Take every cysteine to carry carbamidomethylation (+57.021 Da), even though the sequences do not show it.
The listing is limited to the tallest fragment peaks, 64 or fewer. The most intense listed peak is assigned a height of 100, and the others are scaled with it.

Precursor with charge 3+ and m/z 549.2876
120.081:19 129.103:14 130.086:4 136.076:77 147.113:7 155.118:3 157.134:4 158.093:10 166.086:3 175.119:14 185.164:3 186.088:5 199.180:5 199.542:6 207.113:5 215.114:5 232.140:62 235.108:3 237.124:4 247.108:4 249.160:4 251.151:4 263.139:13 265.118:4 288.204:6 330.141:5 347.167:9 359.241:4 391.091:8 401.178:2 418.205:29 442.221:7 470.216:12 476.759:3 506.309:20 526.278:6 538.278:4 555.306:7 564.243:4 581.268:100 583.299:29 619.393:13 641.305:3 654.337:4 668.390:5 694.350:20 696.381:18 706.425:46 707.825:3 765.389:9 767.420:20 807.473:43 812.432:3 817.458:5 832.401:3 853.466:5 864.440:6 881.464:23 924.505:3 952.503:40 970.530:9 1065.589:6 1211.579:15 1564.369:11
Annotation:
* 175.119 = y1+
* 232.140 = y2+
* 347.167 = y3+
* 418.205 = y4+
* 581.268 = y5+
* 694.350 = y6+
* 765.389 = y7+
* 186.088 = b3+
* 470.216 = b5+
* 583.299 = b6+
* 696.381 = b7+
* 767.420 = b8+
* 881.464 = b9+
* 952.503 = b10+
* 476.759 = b10++
* 1065.589 = b11+
* 215.114 = y2-NH3+
* 330.141 = y3-NH3+
* 401.178 = y4-NH3+
* 564.243 = y5-NH3+
* 864.440 = b9-NH3+
* 158.093 = a3+
* 442.221 = a5+
* 555.306 = a6+
* 668.390 = a7+
* 853.466 = a9+
* 924.505 = a10+
* 207.113 = internal YA-CO
* 235.108 = internal YA
* 251.151 = internal HI
* 120.081 = Imm-F
* 136.076 = Imm-Y
Candidates: {"GGAFHILANALYADGR": "99%"}
PTMs: none
Calculated mass: 1644.8372 Da
Precursor error: +2.3 ppm
Explained intensity: 67%
Bond coverage: 12 of 15
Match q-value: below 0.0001
Neutral mass: 1644.841 Da
Probably co-isolated: GAYTSLFAIR (2+, m/z 549.80): y2+ 288.204, y3+ 359.241, y4+ 506.309, y5+ 619.393, y6+ 706.425, y7+ 807.473, y8+ 970.530

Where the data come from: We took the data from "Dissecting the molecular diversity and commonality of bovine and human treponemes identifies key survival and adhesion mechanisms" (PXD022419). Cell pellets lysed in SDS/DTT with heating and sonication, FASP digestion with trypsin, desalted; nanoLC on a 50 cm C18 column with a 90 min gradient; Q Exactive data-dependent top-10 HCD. Recorded for this sample: organism: Treponema phagedenis; material: cell pellet. Peptides were generated by digestion with trypsin. Spectrometer: Q Exactive.